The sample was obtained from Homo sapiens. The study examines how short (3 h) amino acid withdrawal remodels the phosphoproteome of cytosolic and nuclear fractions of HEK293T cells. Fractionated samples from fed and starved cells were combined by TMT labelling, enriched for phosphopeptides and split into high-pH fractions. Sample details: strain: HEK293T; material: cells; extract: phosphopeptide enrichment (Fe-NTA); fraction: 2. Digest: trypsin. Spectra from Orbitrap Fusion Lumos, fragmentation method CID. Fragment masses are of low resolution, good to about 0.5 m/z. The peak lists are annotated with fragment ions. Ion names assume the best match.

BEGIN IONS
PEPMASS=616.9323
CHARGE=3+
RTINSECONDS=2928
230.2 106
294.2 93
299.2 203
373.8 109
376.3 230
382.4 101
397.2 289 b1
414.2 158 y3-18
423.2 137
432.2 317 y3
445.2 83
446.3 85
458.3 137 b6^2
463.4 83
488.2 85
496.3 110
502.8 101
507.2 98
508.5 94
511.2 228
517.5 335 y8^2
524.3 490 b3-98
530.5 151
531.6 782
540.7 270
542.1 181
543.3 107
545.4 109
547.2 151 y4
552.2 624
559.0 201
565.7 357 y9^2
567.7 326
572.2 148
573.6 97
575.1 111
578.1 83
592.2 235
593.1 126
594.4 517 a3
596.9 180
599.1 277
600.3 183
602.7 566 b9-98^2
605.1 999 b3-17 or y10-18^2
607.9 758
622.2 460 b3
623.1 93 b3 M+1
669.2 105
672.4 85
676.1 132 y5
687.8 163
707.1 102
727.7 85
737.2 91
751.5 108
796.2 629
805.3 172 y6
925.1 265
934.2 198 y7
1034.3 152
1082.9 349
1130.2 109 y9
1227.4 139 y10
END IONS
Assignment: [TMT6plex]-S[Phospho]PQPPVEEEDEHF (secure)
Modified residues: a TMT 6/10/11-plex tag on the N-terminus and phosphorylation on S1
Formula: C75[13C]4H115N17[15N]O31P
Calculated monoisotopic mass: 1847.7818 Da
Intensity explained: 38%
Protein: Heterogeneous nuclear ribonucleoprotein U (HNRNPU, Q00839)
Species: Homo sapiens
Measured neutral mass: 1847.775 Da
Specificity: one end was not made by the enzyme
Order not shown by the fragments: P2-Q3, E11-F13